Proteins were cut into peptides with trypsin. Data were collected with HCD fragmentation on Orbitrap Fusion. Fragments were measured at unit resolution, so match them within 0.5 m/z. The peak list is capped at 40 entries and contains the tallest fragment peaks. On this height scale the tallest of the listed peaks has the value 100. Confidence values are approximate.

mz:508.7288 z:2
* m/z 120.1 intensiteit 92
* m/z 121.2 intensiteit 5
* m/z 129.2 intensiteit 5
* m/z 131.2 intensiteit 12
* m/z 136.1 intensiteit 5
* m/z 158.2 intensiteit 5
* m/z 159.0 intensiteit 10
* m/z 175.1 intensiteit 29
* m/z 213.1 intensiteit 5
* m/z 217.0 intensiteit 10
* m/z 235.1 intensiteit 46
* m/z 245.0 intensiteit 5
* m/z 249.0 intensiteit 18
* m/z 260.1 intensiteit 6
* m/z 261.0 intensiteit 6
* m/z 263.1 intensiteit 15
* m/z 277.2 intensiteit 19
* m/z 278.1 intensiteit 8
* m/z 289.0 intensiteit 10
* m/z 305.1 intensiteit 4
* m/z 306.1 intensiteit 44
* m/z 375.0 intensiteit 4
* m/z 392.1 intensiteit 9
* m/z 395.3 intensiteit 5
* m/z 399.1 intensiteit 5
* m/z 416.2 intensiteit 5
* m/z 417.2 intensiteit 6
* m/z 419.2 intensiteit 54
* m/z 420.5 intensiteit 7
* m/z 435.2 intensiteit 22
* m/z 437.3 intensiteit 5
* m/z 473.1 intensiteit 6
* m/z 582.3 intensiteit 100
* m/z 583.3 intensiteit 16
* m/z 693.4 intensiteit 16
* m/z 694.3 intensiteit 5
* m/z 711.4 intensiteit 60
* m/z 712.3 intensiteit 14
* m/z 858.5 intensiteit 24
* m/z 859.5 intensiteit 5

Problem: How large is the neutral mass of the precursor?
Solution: Evaluating 2 × (m/z − 1.00728) gives 1015.443 Da.

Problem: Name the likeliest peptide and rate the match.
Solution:
  [+43.0058]-DFEYLMR | fairly confident, 90%

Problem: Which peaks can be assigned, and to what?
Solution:
| m/z | ion |
|---|---|
| 120.1 | Imm-F |
| 131.2 | a1 |
| 136.1 | Imm-Y |
| 158.2 | y1-NH3 |
| 159.0 | b1 |
| 175.1 | y1 |
| 289.0 | b2-NH3 or y2-NH3 |
| 306.1 | b2 or y2 |
| 417.2 | b3-H2O |
| 419.2 | y3 |
| 435.2 | b3 |
| 582.3 | y4 |
| 583.3 | y4 isotope |
| 693.4 | y5-H2O or b5-H2O |
| 711.4 | y5 |
| 712.3 | y5 isotope |
| 858.5 | y6 |
| 859.5 | y6 isotope |

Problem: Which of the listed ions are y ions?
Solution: y1, y3, y4, y5 and y6.